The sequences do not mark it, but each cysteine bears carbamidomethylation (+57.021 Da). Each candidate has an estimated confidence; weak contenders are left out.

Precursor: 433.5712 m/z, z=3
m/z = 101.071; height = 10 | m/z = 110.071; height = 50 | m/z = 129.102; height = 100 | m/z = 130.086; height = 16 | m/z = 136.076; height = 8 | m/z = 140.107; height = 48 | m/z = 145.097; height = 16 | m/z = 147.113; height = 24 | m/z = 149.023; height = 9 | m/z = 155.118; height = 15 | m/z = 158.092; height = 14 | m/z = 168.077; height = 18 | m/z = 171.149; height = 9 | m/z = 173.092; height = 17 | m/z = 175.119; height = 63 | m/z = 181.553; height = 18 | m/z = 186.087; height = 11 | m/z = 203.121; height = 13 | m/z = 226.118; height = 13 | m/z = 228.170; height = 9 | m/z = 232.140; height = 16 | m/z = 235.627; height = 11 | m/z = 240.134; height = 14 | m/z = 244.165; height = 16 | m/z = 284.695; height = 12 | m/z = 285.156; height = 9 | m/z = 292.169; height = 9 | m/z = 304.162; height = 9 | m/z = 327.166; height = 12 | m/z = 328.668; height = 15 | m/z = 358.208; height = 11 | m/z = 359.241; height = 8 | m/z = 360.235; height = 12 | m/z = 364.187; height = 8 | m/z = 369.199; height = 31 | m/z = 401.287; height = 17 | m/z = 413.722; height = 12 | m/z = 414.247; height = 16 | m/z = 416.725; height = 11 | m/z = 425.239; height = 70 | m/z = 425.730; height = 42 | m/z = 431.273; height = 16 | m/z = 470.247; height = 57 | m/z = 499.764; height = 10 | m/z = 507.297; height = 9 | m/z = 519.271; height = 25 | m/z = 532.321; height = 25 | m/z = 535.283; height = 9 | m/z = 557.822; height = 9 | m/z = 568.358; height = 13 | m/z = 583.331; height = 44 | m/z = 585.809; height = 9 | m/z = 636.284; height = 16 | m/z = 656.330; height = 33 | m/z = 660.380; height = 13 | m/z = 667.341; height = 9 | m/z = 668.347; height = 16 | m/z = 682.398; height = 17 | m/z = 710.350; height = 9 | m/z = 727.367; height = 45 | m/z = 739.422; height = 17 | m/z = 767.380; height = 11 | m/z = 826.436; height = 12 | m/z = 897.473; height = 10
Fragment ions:
110.071 H immonium
158.092 y1-NH3
175.119 y1
328.668 y4++
359.241 y2
364.187 y5++
413.722 y6++
499.764 y8++
519.271 y3
535.283 y9++
585.809 y10++
656.330 y4
727.367 y5
826.436 y6
897.473 y7
Possible identities:
  KTATAVAHCK[+56.0262]R - 90%
Theoretical neutral mass: 1297.6925 Da
Error: -0.6 ppm
Share of listed intensity explained: 25%
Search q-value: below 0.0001
Taxon: Homo sapiens
Observed mass: 1297.692 Da

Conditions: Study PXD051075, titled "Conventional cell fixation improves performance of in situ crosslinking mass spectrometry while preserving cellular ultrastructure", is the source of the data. The study covers Escherichia coli and Homo sapiens. Recorded for this sample: strain: A549; material: cells; treatment: 4% formaldehyde fixation; dose: 1 mM labeling reagent; time: 30 min labeling; medium: Ham's F-12K with 10% FBS. Proteins were subjected to digestion with trypsin. The mass spectrometer used was Orbitrap Eclipse, with HCD as the fragmentation method.